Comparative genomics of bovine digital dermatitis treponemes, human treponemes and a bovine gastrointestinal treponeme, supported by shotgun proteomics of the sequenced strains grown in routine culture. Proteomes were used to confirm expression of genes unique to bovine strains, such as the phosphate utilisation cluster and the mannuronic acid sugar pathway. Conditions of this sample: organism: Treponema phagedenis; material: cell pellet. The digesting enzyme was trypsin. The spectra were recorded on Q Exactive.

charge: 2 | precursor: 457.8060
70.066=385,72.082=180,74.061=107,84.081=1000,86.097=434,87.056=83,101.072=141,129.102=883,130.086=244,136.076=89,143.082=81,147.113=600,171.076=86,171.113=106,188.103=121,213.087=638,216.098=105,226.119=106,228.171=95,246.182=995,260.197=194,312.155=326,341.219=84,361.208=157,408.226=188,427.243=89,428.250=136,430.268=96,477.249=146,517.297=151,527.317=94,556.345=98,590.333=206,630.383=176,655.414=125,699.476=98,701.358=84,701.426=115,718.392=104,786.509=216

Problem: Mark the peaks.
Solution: y1 = 147.113; y2 = 260.197; y7 = 699.476; y8 = 786.509; b6 = 556.345; b7 = 655.414; y1-H2O = 129.102; y1-NH3 = 130.086; int(GVIA) = 341.219; Imm-V = 72.082; Imm-K-NH3 = 84.081; Imm-L/I = 86.097

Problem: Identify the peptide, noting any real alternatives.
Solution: KSGVIAVLK [firm]

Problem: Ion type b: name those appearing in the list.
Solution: b6 and b7.

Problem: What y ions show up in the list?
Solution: y1, y2, y7 and y8.

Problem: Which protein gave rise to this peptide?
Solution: Elongation factor Ts (tsf, A0A0B7GS02, Treponema phagedenis), residues 151 to 159.

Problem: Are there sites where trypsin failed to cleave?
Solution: The missed-cleavage count is 1, with no cut after K1.